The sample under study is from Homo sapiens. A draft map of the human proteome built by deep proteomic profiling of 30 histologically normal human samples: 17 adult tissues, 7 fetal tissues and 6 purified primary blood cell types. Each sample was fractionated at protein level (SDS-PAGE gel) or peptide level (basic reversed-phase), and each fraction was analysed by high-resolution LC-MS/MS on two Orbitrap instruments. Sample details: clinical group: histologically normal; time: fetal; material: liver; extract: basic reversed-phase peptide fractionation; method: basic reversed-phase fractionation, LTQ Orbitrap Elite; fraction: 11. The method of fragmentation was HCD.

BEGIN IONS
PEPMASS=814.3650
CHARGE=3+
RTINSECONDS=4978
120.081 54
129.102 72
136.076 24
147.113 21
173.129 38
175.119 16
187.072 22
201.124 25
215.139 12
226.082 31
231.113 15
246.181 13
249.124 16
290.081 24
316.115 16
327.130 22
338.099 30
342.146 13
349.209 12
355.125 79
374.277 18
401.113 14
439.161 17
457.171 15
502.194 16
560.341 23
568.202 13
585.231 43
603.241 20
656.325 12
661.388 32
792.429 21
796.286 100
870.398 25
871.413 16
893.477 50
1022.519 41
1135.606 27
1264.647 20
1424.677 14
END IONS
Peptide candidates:
1) (pyro)-QNEFTVGEEC(cam)ELETMTGEKVK, 99%
Formula: C102H161N25O40S2
Matched intensity: 76%
Neutral mass: 2440.073 Da
Residues whose order the peaks leave open: Q1-N2, G7-E9, G17-E18
Annotation:
355.125: b3
129.102: y1-18
120.081: imm. F
893.477: y8
585.231: b5-18
1022.519: y9
173.129: int. TV-28
661.388: y6
226.082: b2
338.099: b3-17
1135.606: y10
201.124: int. TV
870.398: y15^2+
290.081: int. EC(cam)
560.341: y5
327.130: a3
187.072: int. GE
792.429: y7
147.113: y1
1264.647: y11
603.241: b5
374.277: y3
502.194: b4
249.124: int. FT
316.115: int. GEE
231.113: int. FT-18
1424.677: y12
246.181: y2